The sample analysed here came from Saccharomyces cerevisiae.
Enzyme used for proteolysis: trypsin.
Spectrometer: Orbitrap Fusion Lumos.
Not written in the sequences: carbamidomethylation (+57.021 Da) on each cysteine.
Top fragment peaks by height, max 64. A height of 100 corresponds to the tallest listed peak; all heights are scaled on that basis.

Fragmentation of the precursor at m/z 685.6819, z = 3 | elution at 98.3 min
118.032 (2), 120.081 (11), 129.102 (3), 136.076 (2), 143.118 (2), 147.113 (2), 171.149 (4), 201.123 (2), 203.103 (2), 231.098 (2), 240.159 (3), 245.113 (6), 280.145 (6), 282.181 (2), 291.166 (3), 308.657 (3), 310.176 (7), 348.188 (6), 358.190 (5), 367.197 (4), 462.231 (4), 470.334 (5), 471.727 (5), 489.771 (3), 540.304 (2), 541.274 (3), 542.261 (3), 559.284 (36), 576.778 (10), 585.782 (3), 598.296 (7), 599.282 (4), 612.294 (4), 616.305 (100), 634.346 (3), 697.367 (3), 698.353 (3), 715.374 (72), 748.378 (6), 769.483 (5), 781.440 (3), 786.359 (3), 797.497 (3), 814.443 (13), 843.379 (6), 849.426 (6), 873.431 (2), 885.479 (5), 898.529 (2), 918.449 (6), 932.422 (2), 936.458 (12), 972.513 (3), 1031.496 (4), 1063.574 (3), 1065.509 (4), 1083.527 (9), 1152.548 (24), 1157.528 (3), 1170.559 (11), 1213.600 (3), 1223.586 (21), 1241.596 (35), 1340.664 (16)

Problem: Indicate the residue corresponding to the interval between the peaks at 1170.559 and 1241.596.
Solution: The step is 71.037; alanine (A) has residue mass 71.037 and matches it.

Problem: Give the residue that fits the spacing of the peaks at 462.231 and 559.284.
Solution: A gap of 97.053 fits proline (P), residue mass 97.053.

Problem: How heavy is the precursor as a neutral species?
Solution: 2054.024 Da; that is (m/z − 1.00728) times 3.

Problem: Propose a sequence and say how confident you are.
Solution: (pyro)-QVVGPFHTSFSAVVGPNGSGK, 99%

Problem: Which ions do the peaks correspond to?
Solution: 120.081 = imm F, 129.102 = y1-H2O+, 147.113 = y1+, 280.145 = y6++, 282.181 = a3+, 291.166 = y3+, 308.657 = y7++, 310.176 = b3+, 348.188 = y4+, 358.190 = y8++, 367.197 = b4+, 462.231 = y5+, 541.274 = y6-H2O+, 559.284 = y6+, 576.778 = b11-H2O++, 585.782 = b11++, 598.296 = y7-H2O+, 599.282 = y7-NH3+, 612.294 = b12-H2O++, 616.305 = y7+, 697.367 = y8-H2O+, 698.353 = y8-NH3+, 715.374 = y8+, 748.378 = b7+, 814.443 = y9+, 849.426 = b8+, 873.431 = y18++, 885.479 = y10+, 918.449 = b9-H2O+, 936.458 = b9+, 972.513 = y11+, 1065.509 = b10-H2O+, 1083.527 = b10+, 1152.548 = b11-H2O+, 1170.559 = b11+, 1213.600 = a12+, 1223.586 = b12-H2O+, 1241.596 = b12+, 1340.664 = b13+

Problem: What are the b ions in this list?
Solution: b3, b4, b7, b8, b9, b10, b11, b12 and b13.

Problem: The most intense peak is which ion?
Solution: For m/z 616.305, the assignment is y7+: the last 7 residues (GPNGSGK), charge 1+.